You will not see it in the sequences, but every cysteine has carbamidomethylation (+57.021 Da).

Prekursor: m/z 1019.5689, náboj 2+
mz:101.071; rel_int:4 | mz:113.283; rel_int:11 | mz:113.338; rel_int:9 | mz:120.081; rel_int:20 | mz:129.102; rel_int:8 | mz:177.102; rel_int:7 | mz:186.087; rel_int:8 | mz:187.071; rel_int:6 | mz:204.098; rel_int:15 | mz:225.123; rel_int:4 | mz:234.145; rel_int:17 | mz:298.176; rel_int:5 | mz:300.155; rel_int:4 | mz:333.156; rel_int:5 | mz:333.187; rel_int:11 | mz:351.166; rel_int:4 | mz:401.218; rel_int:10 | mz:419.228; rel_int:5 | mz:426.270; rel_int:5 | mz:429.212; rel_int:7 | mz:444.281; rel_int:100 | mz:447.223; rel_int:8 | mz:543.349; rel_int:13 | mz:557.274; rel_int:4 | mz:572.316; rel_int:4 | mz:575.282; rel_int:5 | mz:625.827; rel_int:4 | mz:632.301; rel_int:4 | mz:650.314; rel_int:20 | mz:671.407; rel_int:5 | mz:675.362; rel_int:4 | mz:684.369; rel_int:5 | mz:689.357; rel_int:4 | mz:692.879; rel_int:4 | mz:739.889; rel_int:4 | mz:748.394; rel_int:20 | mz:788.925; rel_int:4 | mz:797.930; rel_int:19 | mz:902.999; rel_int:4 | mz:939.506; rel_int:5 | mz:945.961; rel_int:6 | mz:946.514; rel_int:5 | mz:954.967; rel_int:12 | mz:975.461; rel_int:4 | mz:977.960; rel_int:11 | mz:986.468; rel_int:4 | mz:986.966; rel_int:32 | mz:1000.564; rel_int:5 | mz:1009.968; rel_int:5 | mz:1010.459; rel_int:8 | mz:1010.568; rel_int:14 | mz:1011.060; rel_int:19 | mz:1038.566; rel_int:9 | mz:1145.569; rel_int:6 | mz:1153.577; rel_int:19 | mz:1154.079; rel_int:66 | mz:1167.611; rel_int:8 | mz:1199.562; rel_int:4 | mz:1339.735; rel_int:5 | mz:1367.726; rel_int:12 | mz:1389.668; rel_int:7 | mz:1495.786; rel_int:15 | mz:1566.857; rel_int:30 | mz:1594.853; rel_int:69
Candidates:
1. ASRKENGPVVETVQVPLSK - 99%
PTMs: none | Formula: C88H152N26O29 | Calculated mass: 2037.1219 Da | Precursor error: +0.7 ppm | Cleavages seen: 9 of 18 | Protein: Polyribonucleotide nucleotidyltransferase 1, mitochondrial (PNPT1, Q8TCS8) | Species: Homo sapiens | Order not fixed by the main ion series: A1-E5, N6-V9, T12-V13, P16-L17
Peak assignments:
* 234.145 = y2
* 444.281 = y4
* 543.349 = y5
* 671.407 = y6
* 1000.564 = y9
* 572.316 = b5
* 939.506 = b9
* 1038.566 = b10
* 1167.611 = b11
* 1367.726 = b13
* 684.369 = b13++
* 1495.786 = b14
* 748.394 = b14++
* 1594.853 = b15
* 797.930 = b15++
* 902.999 = b17++
* 946.514 = b18++
* 129.102 = y1-H2O
* 426.270 = y4-H2O
* 625.827 = b12-H2O++
* 675.362 = b13-H2O++
* 739.889 = b14-NH3++
* 788.925 = b15-H2O++
* 1339.735 = a13
* 1566.857 = a15
* 1010.568 = precursor-H2O++
* 1011.060 = precursor-NH3++
* 298.176 = PLS internal
* 101.071 = imm Q

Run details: The sample is from Homo sapiens. Sample conditions: material: right atrium biopsy; clinical group: mitral valve regurgitation; fraction: 1. The protein sample was treated with trypsin for digestion. Instrument: Q Exactive, HCD.